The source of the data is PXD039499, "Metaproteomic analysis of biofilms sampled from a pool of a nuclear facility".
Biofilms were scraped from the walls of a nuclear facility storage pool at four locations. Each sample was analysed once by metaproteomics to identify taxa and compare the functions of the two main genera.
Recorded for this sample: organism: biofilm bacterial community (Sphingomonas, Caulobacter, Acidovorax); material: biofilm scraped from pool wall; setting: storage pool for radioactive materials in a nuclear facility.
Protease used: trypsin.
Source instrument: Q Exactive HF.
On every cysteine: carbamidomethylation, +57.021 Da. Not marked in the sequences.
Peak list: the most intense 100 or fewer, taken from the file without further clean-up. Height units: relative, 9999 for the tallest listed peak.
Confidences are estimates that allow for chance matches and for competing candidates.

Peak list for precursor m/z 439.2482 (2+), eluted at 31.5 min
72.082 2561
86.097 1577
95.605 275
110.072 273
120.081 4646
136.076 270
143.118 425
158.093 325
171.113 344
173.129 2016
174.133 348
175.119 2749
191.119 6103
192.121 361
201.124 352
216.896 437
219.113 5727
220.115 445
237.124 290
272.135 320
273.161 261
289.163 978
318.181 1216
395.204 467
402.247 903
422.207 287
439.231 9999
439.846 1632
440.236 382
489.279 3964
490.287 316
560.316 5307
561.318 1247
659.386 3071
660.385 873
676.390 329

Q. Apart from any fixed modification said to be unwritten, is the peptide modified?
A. No.

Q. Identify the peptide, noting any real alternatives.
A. AFVASIGGR (confidence 99%)

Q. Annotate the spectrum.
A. a2 191.119, b2 219.113, y6 560.316, Imm-F 120.081, y5 489.279, y7 659.386, y1 175.119, Imm-V 72.082, SI-CO internal 173.129, Imm-L/I 86.097, y6 M+1 561.318, b3 318.181, y3 289.163, y4 402.247, y7 M+1 660.385, b2 M+1 220.115, VA-CO internal 143.118, a2 M+1 192.121, SI internal 201.124, SI-CO internal M+1 174.133, VA internal 171.113, y1-NH3 158.093, y3-NH3 272.135, y5 M+1 490.287

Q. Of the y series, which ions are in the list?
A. y1, y3, y4, y5, y6 and y7.

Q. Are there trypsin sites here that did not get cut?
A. Count: 0.